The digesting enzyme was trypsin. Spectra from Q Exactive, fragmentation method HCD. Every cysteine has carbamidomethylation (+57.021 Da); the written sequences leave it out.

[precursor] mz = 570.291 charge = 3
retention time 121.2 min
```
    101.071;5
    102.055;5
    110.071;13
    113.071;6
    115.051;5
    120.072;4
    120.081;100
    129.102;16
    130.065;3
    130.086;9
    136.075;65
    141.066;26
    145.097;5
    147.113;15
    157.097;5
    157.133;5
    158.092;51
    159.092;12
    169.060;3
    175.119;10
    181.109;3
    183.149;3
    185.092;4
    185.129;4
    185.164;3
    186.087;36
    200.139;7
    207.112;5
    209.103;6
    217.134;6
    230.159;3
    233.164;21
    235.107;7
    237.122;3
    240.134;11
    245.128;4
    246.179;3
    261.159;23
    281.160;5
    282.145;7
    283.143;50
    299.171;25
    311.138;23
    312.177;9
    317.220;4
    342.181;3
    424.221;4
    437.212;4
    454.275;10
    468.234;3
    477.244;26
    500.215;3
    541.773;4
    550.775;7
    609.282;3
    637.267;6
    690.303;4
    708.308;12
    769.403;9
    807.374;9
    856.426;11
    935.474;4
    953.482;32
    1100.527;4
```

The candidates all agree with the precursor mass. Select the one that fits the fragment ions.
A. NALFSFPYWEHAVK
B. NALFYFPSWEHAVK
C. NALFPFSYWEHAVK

It is B, NALFYFPSWEHAVK.

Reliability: 99%
Assigned peaks: imm(E) 102.055 | imm(H) 110.071 | imm(F) 120.081 | y(1)-H2O 129.102 | y(1)-NH3 130.086 | imm(Y) 136.075 | y(1) 147.113 | internal PS-CO 157.097 | internal AL-CO 157.133 | a(2) 158.092 | imm(W) 159.092 | b(2)-NH3 169.060 | internal HA-CO 181.109 | internal PS 185.092 | internal AL 185.129 | b(2) 186.087 | internal HA 209.103 | internal FP-CO 217.134 | internal LF-CO 233.164 | internal FP 245.128 | y(2) 246.179 | internal LF 261.159 | b(3)-H2O 281.160 | b(3)-NH3 282.145 | internal FY-CO 283.143 | b(3) 299.171 | internal FY 311.138 | y(3) 317.220 | internal LFY 424.221 | internal EHAV 437.212 | y(4) 454.275 | y(8)-H2O^2 468.234 | y(8)^2 477.244 | internal PSWE 500.215 | y(9)-H2O^2 541.773 | y(9)^2 550.775 | internal PSWEH 637.267 | internal PSWEHA 708.308 | y(6) 769.403 | y(7) 856.426 | y(8)-H2O 935.474 | y(8) 953.482